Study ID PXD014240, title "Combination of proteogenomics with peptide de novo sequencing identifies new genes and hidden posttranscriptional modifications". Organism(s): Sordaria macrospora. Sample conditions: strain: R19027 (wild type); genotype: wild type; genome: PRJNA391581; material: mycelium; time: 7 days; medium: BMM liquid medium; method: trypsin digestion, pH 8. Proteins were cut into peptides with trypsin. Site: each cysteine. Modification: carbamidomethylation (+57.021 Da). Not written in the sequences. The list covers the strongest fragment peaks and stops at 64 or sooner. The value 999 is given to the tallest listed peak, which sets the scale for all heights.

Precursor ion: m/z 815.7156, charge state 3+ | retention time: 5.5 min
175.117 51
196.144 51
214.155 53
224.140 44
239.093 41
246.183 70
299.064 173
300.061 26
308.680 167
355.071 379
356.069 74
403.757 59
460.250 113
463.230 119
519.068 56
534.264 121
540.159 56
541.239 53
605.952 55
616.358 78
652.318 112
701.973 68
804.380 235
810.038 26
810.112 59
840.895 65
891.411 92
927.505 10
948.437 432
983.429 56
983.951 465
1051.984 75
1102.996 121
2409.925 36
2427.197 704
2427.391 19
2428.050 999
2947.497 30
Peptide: QLTHANTSSSDAGTANASDRPSTR
Posterior probability: 0.90
Other possibilities: none
Modified residues: none | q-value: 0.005 | Protein match: Histone deacetylase domain-containing protein (SMACR_07369, A0A8S8ZS87) | Location: 798-821 | Taxon: Sordaria macrospora
Assigned peaks: y1 at 175.117, a2 at 214.155, b2-H2O at 224.140, y5(2+) at 308.680, y4 at 460.250, b4-NH3 at 463.230, b5-NH3 at 534.264, y5 at 616.358, y13(2+) at 652.318, precursor-NH3(3+) at 810.038, y20(2+) at 983.429, y21(2+) at 1051.984